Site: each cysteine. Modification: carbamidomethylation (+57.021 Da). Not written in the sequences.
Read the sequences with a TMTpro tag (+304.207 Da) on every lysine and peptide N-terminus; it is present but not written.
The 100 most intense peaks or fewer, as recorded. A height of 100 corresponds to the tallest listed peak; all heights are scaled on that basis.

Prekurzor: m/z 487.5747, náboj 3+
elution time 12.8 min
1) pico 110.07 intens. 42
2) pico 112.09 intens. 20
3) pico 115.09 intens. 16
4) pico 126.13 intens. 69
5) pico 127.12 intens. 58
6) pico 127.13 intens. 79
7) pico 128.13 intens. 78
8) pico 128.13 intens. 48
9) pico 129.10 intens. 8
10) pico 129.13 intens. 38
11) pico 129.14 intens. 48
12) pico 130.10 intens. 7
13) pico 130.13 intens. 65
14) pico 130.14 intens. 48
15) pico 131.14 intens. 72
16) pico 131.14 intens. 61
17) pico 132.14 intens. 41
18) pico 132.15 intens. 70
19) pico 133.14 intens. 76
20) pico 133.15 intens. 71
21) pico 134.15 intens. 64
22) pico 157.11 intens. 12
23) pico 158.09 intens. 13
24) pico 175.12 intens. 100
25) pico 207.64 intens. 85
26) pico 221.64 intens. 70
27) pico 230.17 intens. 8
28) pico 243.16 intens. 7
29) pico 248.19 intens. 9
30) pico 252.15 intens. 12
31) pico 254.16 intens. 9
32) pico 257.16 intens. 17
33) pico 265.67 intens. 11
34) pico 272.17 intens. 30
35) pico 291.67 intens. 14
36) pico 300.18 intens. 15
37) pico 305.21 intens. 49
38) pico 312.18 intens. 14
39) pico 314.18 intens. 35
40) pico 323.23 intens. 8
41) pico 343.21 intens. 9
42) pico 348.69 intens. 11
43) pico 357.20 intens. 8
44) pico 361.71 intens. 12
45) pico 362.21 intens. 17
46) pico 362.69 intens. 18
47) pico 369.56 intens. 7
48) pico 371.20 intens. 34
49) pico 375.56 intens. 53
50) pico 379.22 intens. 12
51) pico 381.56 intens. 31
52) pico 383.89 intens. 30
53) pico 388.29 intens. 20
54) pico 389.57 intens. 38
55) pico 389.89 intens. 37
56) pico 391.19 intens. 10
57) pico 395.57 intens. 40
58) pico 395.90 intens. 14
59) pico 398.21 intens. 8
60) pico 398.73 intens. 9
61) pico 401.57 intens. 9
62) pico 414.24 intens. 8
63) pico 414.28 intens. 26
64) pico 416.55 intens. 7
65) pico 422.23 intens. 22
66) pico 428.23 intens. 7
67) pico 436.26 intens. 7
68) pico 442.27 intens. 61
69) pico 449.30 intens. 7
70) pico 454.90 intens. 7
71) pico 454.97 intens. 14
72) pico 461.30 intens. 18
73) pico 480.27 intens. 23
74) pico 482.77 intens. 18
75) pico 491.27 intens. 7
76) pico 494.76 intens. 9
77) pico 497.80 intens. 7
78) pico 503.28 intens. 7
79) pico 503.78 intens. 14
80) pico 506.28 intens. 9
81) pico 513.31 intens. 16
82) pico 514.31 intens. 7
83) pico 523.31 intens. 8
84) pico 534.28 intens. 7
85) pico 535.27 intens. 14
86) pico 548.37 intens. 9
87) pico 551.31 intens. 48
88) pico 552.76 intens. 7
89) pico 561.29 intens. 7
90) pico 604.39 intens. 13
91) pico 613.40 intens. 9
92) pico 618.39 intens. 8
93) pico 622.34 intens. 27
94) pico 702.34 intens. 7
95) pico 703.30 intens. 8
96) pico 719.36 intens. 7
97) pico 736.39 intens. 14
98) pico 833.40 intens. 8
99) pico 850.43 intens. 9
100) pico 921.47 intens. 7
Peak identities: [(175.12, "y1 +R"), (312.18, "y2 +H"), (442.27, "b1 +H"), (221.64, "b1++"), (513.31, "b2 +A"), (257.16, "b2++"), (314.18, "b3++ +N"), (371.20, "b4++ +N"), (157.11, "y1-H2O"), (158.09, "y1-NH3"), (480.27, "y4-H3PO4"), (551.31, "y5-H3PO4"), (622.34, "y6-H3PO4"), (736.39, "y7-H3PO4"), (850.43, "y8-H3PO4"), (921.47, "y9-H3PO4"), (362.69, "b4-NH3++"), (398.21, "b5-NH3++"), (414.28, "a1"), (110.07, "H immonium"), (112.09, "R-NH3 immonium"), (305.21, "tag ion"), (126.13, "reporter"), (127.12, "reporter"), (127.13, "reporter"), (128.13, "reporter"), (128.13, "reporter"), (129.13, "reporter"), (129.14, "reporter"), (130.13, "reporter"), (130.14, "reporter"), (131.14, "reporter"), (131.14, "reporter"), (132.14, "reporter"), (132.15, "reporter"), (133.14, "reporter"), (133.15, "reporter"), (134.15, "reporter")]
Proposed sequence: HANNAAS(+79.97)VHR 0.99
Modified residues: phosphorylation on S7
Precursor error: +1.1 ppm
Matched intensity: 65%
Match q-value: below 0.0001
Source protein: Cannabinoid receptor 1 (CNR1, P21554)
Location: 435-444
Protein's organism: Homo sapiens
Order taken from the database: A5-V8

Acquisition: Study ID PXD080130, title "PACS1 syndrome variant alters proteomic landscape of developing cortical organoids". The sample is from Homo sapiens. The sample: material: cortical organoids. For digestion, trypsin was used. Instrument = Orbitrap Fusion Lumos; fragmentation = HCD.